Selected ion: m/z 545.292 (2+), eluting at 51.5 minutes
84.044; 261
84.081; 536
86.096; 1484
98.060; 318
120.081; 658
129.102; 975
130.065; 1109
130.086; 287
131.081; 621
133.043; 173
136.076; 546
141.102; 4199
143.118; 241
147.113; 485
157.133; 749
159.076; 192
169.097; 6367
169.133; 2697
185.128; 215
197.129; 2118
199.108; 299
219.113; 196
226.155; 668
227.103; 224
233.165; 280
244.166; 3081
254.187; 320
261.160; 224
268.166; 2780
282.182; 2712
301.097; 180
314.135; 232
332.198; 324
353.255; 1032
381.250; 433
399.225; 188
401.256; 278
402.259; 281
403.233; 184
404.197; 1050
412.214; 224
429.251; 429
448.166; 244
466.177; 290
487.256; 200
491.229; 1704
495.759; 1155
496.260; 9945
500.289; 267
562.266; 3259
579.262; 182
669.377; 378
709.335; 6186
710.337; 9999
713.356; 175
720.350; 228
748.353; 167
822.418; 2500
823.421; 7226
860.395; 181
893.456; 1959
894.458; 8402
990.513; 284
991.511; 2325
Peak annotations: 147.11 (y1+ +K), 244.17 (y2+ +P), 404.20 (y3+ +C(+57.02)), 491.23 (y4+ +S), 562.27 (y5+ +A), 709.34 (y6+ +F), 822.42 (y7+ +I), 893.46 (y8+ +A), 990.51 (y9+ +P), 495.76 (y9++), 197.13 (b2+ +VP), 268.17 (b3+ +A), 381.25 (b4+ +I), 129.10 (y1-H2O+), 130.09 (y1-NH3+), 226.16 (y2-H2O+), 169.13 (a2+), 353.26 (a4+), 282.18 (internal PAI), 332.20 (internal AIF), 403.23 (internal AIFA), 429.25 (internal PAIF), 466.18 (internal FASC(+57.02)), 500.29 (internal PAIFA), 84.08 (Imm-K-NH3), 86.10 (Imm-L/I), 120.08 (Imm-F), 133.04 (Imm-C(cam))
Peptide matches:
1. VPAIFASC(+57.02)PK, probability 0.99
Modified residues: carbamidomethylation on C8 | Molecular formula: C50H80N12O13S | Bond coverage: 9 of 9 | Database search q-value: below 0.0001 | Protein: Protein RETICULATA-RELATED 3 (KIW84_033874, A0A9D4XWY1) | Residues: 168-177 | Organism: Pisum sativum | Measured neutral mass: 1088.569 Da | Order taken from the database: none

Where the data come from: Taxon: Lathyrus oleraceus. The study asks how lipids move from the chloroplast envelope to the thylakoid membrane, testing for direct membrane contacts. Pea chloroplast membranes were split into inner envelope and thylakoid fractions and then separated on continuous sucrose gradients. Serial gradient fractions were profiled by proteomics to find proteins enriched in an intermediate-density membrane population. Experimental condition: material: chloroplast membrane fraction; extract: sucrose gradient membrane fraction, in-gel tryptic digest. Digestion enzyme: trypsin. Measured on Orbitrap Eclipse.